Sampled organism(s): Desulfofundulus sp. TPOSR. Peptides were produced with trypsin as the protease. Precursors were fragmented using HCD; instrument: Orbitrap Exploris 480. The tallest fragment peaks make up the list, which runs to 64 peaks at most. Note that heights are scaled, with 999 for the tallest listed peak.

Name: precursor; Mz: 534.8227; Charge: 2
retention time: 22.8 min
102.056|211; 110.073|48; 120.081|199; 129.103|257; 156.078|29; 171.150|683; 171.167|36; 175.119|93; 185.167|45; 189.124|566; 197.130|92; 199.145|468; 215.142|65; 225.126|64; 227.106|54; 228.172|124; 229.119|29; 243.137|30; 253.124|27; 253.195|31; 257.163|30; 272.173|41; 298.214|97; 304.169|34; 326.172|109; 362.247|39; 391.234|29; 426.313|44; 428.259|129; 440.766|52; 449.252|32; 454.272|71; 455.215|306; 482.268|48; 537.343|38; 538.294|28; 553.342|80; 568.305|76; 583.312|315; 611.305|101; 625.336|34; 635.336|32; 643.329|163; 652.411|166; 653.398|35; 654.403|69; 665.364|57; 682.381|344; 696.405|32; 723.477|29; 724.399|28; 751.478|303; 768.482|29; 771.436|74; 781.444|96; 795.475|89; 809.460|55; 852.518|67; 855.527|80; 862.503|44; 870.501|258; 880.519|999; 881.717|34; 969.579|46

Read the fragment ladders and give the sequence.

Since the precursor at m/z 534.8227 has charge 2+, its neutral mass is 1067.631 Da.

y ladder, starting at 19.018 for water plus a proton, read from the C-terminus:
y2 189.124: +170.106 = maybe A + V, or G + L/I; order not shown
y? 643.329: +454.205 = residues left unassigned
y? 771.436: +128.107 = K
y? 870.501: +99.065 = V
y? 969.579: +99.078 = V
Difference between MH+ and the last y ion: 99.06 = V

In the b series, reading runs from the N-terminus and begins at a proton (1.007):
b2 199.145: +198.138 = tentatively V + V
b3 298.214: +99.069 = V
b4 426.313: +128.099 = K
b6 652.411: +226.098 = maybe E + P; order not shown
b7 751.478: +99.067 = V
b8 880.519: +129.041 = E
MH+ less water exceeds the last b ion by 170.11, corresponding to maybe A + V, or G + L/I; order not shown

The steps fix VVVK[gap 226.098]VE[gap 170.106], where a mass stands for residues that they leave open.

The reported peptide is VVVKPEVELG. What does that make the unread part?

- PE: calculated 226.095, observed 226.098
- LG: calculated 170.106, observed 170.106
The peptide's calculated mass is 1067.623 Da.

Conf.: secure
Peak labels: y2 = 189.12 | y6 = 643.33 | y7 = 771.44 | y8 = 870.50 | y9 = 969.58 | b2 = 199.15 | b3 = 298.21 | b4 = 426.31 | b6 = 652.41 | b7 = 751.48 | b8 = 880.52 | b8++ = 440.77 | y6-H2O = 625.34 | b8-H2O = 862.50 | a2 = 171.15 | EL-CO internal = 215.14 | EL-H2O internal = 225.13 | PE internal = 227.11 | VK internal = 228.17 | EV internal = 229.12 | EL internal = 243.14 | PEV internal = 326.17 | VKPE internal = 454.27 | PEVE internal = 455.22 | PEVEL internal = 568.31 | Imm-E = 102.06